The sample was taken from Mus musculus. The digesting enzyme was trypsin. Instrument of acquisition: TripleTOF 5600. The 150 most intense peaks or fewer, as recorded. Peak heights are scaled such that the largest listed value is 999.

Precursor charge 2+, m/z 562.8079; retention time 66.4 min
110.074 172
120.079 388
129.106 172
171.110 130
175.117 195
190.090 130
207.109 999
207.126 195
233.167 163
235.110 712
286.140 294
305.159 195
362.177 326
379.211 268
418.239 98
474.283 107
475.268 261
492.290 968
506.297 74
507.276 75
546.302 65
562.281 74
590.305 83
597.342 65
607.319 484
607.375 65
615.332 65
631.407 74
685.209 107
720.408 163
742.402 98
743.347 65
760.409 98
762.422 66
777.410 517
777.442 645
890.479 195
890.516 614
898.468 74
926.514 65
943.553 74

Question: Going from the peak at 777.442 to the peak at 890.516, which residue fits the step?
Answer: That is a gap of 113.074, so it matches leucine or isoleucine (L/I) (residue mass 113.084).

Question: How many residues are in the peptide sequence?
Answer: Number of residues: 10.

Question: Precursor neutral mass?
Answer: 1123.601 Da. Working: subtract the proton mass 1.00728 from the m/z, then multiply by 2.

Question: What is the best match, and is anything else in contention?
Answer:
1. SFLGLDLGFR	confident, 99%

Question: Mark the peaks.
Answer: 175.117 = y1 +R, 379.211 = y3 +GF, 492.290 = y4 +L, 607.319 = y5 +D, 720.408 = y6 +L, 777.442 = y7 +G, 890.516 = y8 +L, 235.110 = b2 +SF, 305.159 = y2-NH3, 362.177 = y3-NH3, 474.283 = y4-H2O, 475.268 = y4-NH3, 590.305 = y5-NH3, 760.409 = y7-NH3, 207.109 = a2, 286.140 = int GLD, 120.079 = imm(F)

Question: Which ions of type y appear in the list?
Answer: y1, y3, y4, y5, y6, y7 and y8.